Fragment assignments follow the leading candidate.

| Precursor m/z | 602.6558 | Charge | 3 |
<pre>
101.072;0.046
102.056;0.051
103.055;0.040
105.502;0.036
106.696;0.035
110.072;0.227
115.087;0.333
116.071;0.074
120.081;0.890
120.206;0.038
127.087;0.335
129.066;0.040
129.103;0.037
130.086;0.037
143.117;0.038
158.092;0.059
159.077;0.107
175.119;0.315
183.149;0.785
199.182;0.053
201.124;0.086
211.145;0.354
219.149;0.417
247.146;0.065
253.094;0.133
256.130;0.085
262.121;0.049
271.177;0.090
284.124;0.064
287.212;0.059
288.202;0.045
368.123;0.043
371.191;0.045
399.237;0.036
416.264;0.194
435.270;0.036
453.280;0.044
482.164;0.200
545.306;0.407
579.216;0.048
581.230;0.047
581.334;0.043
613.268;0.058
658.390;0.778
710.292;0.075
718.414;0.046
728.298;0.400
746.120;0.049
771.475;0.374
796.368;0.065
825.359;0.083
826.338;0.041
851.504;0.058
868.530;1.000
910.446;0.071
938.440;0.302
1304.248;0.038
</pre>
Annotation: [(175.119, "y1 +R"), (288.202, "y2 +L"), (416.264, "y3 +Q"), (545.306, "y4 +E"), (658.390, "y5 +I"), (771.475, "y6 +L"), (868.530, "y7 +P"), (247.146, "b2 +FV"), (613.268, "b5 +NDH"), (728.298, "b6 +D"), (825.359, "b7 +P"), (938.440, "b8 +L"), (158.092, "y1-NH3"), (271.177, "y2-NH3"), (399.237, "y3-NH3"), (851.504, "y7-NH3"), (710.292, "b6-H2O"), (219.149, "a2"), (910.446, "a8"), (183.149, "int PL-CO"), (211.145, "int PL"), (253.094, "int DH"), (368.123, "int DHD"), (371.191, "int IEQ"), (482.164, "int NDHD"), (581.334, "int PLIEQ"), (101.072, "imm. Q"), (102.056, "imm. E"), (110.072, "imm. H"), (120.081, "imm. F")]
Possible peptides:
1. FVNDHDPLPLIEQLR	firm, 99%
Modifications: none | Elemental formula: C82H128N22O24 | Precursor error: -0.9 ppm | Backbone bonds with an ion: 11 of 14 | From protein: DUF2249 domain-containing protein (PHG234, Q7WXA3) | Residues: 38-52 | Species: Cupriavidus necator | Observed mass: 1804.946 Da

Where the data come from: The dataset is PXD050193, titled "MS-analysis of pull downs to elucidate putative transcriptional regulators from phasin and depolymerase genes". This one is from Cupriavidus necator H16. Promoter pull-down assays with crude protein extracts of a Ralstonia eutropha (Cupriavidus necator) H16-derived PHA copolymer-producing strain were used to find putative transcriptional regulators of the phasin gene phaP1 and the depolymerase genes phaZ3 and phaZ5. Extracts came from the growth phase (24 h, basal PHA) and the PHA-accumulation phase (72 h) on canola oil. Recorded for this sample: strain: Re2058/pCB113 (derived from H16); material: promoter pull-down eluate from crude protein extract; medium: mineral salts medium with canola oil and urea; treatment: promoter DNA pull-down. Enzymatic digestion was performed using trypsin. The instrument was Q Exactive HF. Peaks come from MaxQuant's processed lists, in which most multiply charged fragments are given as 1+.